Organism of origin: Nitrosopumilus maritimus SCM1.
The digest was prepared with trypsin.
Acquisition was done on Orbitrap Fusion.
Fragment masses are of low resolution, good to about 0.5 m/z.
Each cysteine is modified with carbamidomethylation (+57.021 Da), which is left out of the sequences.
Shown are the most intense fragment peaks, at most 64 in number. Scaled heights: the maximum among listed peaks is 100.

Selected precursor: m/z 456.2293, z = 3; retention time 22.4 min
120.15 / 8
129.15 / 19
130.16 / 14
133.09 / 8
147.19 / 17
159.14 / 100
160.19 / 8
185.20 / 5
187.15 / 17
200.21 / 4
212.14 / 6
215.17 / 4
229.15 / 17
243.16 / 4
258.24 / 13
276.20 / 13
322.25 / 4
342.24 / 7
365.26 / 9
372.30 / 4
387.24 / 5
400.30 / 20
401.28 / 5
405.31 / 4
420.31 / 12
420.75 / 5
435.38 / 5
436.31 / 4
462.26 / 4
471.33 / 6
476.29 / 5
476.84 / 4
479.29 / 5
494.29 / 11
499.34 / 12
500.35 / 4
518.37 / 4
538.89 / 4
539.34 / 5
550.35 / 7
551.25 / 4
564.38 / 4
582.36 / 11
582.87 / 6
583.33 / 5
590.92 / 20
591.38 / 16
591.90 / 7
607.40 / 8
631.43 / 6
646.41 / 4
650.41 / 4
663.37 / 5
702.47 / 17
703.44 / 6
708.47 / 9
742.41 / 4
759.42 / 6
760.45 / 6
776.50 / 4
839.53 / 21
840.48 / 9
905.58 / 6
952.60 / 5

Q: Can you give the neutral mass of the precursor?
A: It is 1365.666 Da, since (m/z − 1.00728) × 3 gives that value.

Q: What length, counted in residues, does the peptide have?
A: Its length is 12 residues.

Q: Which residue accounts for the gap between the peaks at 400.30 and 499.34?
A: Observed difference: 99.04. Matching residue: valine (V). Residue mass: 99.07.

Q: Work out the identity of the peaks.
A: 147.19: y1 +K, 365.26: y3 +SM, 494.29: y4 +E, 607.40: y5 +L, 708.47: y6 +T, 591.38: y10^2, 400.30: b4, 499.34: b5 +V, 129.15: y1-18, 476.29: y4-18, 582.36: y10-18^2, 742.41: b7-18, 471.33: a5, 401.28: b4 iso1, 500.35: b5 iso1

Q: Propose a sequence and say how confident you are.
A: KGDVVCTLESMK
Estimated confidence: very strong